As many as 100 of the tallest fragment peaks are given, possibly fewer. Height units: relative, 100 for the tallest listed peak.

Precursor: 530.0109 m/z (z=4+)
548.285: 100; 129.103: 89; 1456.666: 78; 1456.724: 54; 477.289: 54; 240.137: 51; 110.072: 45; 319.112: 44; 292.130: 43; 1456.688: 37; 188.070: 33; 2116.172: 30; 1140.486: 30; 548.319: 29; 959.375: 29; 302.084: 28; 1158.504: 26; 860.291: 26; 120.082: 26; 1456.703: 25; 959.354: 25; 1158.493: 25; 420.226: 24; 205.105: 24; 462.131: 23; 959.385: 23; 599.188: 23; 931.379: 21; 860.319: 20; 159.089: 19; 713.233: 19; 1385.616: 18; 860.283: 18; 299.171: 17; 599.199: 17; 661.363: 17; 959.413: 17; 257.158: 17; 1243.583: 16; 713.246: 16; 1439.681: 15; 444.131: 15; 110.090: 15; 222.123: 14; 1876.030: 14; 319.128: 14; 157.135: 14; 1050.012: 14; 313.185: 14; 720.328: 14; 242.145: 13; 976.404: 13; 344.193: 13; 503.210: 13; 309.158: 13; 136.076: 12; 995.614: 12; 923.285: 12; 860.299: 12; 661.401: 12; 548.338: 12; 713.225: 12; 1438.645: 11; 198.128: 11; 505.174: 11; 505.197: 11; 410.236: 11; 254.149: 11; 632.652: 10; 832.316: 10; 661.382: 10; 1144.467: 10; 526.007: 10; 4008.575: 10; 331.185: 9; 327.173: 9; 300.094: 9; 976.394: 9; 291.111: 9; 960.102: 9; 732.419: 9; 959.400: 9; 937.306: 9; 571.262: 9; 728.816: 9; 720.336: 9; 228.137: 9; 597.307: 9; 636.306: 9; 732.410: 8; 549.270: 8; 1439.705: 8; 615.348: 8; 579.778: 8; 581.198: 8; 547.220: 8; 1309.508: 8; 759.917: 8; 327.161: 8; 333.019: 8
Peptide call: LVMGFIACHCMHILVKCAQ
Est. probability: 45%
Could also be: GSFPNNSGLNPQNSTVSVAAVG 10%; something unlisted 45%
The evidence is split between these peptides.
Matched peaks under the best match: 110.07 (imm(H)), 120.08 (imm(F)), 331.19 (y(6)^2+), 344.19 (b(3)), 548.29 (b(5)), 661.36 (y(6)), 661.38 (b(6)), 720.33 (y(13)-NH3^2+), 728.82 (b(13)^2+), 732.41 (b(7)), 1385.62 (y(12)), 1438.65 (b(13)-H2O), 1439.68 (y(13)-NH3), 1456.67 (b(13))

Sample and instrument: In terms of species, the sample is from Homo sapiens. Conditions of this sample: run type: fraction series; strain: IHW09090; material: HLA-homozygous B lymphoblastoid cells; medium: RPMI with 15% fetal bovine serum and sodium pyruvate; extract: HLA-DQ-bound peptides (SPVL3 antibody affinity eluate); fraction: RP-HPLC fraction 25. The peptides under study were measured in the absence of a protease digestion step. The measurements were made on TripleTOF 5600.